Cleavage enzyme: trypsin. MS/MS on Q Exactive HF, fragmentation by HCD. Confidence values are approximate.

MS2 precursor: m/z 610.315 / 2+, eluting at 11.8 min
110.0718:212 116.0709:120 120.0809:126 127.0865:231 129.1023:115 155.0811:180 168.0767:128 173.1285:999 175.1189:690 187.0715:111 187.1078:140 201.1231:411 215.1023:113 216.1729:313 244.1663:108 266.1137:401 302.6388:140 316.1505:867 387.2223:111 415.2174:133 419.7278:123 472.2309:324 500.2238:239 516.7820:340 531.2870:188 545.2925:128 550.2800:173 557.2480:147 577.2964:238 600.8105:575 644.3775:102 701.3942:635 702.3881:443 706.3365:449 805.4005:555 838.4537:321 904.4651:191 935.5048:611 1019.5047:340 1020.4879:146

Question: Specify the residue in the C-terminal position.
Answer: The residue is arginine (R).

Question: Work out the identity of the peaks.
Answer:
175.1189,y1
577.2964,y5
706.3365,y6
805.4005,y7
904.4651,y8
1019.5047,y9
201.1231,b2
316.1505,b3
415.2174,b4
173.1285,a2
387.2223,a4
187.1078,DV-CO internal
215.1023,DV internal

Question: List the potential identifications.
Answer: {"SLDVVETETAR": "secure"}

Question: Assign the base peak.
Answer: mz=173.1285; ion=a2; description=the first 2 residues (SL), charge 1+, minus CO

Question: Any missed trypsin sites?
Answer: The peptide contains none.